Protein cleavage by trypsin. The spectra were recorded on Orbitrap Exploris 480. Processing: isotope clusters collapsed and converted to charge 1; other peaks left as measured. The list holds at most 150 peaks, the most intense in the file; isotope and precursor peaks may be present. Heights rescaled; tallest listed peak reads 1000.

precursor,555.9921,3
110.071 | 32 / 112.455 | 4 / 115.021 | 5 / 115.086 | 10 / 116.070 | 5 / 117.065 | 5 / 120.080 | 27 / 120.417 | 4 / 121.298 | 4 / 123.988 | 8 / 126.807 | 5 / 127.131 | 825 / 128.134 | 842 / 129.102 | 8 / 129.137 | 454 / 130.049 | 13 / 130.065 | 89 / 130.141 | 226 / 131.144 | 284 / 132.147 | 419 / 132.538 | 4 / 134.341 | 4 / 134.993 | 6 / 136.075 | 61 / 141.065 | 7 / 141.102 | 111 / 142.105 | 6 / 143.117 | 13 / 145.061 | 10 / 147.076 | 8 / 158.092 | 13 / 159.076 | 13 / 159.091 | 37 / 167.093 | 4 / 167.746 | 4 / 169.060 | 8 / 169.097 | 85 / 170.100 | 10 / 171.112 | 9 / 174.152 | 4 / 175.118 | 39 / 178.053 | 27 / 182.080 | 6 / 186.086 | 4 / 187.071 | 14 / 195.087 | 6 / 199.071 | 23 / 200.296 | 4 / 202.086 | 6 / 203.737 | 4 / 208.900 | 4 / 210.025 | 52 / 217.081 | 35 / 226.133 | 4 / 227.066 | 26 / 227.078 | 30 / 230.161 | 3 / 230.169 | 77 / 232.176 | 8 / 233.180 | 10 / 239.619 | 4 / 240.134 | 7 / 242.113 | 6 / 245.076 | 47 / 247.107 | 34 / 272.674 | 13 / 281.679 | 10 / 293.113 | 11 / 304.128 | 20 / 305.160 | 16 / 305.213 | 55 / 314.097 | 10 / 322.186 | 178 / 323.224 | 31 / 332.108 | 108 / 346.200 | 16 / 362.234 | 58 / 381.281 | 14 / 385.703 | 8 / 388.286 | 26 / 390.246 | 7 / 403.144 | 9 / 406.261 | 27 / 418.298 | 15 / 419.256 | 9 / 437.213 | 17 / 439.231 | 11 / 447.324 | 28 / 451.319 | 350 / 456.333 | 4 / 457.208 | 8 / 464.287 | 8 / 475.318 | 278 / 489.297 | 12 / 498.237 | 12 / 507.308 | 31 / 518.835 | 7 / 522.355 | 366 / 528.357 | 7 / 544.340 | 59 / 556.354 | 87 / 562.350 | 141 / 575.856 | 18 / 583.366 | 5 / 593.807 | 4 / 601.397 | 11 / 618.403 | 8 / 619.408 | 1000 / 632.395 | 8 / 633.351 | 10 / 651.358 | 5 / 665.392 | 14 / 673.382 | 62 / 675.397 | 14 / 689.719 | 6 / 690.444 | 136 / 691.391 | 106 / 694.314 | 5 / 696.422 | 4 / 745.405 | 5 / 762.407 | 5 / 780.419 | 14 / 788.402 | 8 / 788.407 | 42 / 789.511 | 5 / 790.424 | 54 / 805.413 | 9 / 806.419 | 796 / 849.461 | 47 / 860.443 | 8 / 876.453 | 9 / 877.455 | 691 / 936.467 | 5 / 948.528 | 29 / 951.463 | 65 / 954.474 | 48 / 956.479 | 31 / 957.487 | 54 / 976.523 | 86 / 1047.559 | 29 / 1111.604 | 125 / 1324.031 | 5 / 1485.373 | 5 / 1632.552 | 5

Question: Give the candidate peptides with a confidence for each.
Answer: (+304.21)-GISEDAVAPAK(+304.21) 99%

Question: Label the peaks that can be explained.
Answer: 451.319 y1, 522.355 y2, 619.408 y3, 690.444 y4, 789.511 y5, 362.234 b1, 475.318 b2, 562.350 b3, 691.391 b4, 806.419 b5, 877.455 b6, 976.523 b7, 1047.559 b8, 601.397 y3-H2O, 544.340 b3-H2O, 673.382 b4-H2O, 788.407 b5-H2O, 447.324 a2, 849.461 a6, 948.528 a7, 141.102 internal-AP-CO, 143.117 internal-AV-CO, 159.076 internal-DA-CO, 169.097 internal-AP, 171.112 internal-AV, 187.071 internal-DA, 199.071 internal-SE-H2O, 217.081 internal-SE, 227.066 internal-ED-H2O, 240.134 internal-APA, 245.076 internal-ED, 314.097 internal-SED-H2O, 332.108 internal-SED, 403.144 internal-SEDA, 305.213 whole tag, 127.131 reporter, 128.134 reporter, 129.137 reporter, 130.141 reporter, 131.144 reporter, 132.147 reporter, 142.105 internal-AP-CO isotope, 170.100 internal-AP isotope

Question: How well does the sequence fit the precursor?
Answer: The computed m/z is 555.9938; the error is therefore -3.0 ppm.

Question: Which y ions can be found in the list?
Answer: y1, y2, y3, y4 and y5.